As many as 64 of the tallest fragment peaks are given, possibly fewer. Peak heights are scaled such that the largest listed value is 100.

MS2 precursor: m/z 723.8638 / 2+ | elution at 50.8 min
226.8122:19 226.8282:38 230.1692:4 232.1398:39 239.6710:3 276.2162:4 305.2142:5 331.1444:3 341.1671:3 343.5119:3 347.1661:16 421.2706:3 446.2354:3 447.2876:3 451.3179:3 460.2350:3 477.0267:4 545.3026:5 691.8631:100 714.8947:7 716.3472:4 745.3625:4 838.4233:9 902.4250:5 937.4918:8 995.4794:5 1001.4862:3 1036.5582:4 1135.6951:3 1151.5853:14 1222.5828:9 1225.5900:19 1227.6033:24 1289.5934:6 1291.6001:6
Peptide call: [TMTpro]-M[Oxidation]SSFEVVN[Deamidated]GR
Estimated confidence: 0.99
Close rivals: none
Formula: C55[13C]7H100N14[15N]2O21S
Theoretical neutral mass: 1445.7145 Da
Precursor mass error: -1.0 ppm
Explained intensity: 55%
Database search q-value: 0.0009
Taxon: Bdellovibrio bacteriovorus
Precursor neutral mass: 1445.713 Da
Residues the ladder does not order: S2-E5, G9-R10
What each peak is: y2+ at 232.1398, intact tag at 305.2142, y3+ at 347.1661, y4+ at 446.2354, y5+ at 545.3026, precursor-CH4SO++ at 691.8631, b5-CH4SO+ at 838.4233, b5+ at 902.4250, b6-CH4SO+ at 937.4918, y9+ at 995.4794, b6+ at 1001.4862, b7-CH4SO+ at 1036.5582, b8-CH4SO+ at 1151.5853

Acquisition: Proteins were subjected to digestion with trypsin. The instrument in this experiment was Orbitrap Fusion Lumos.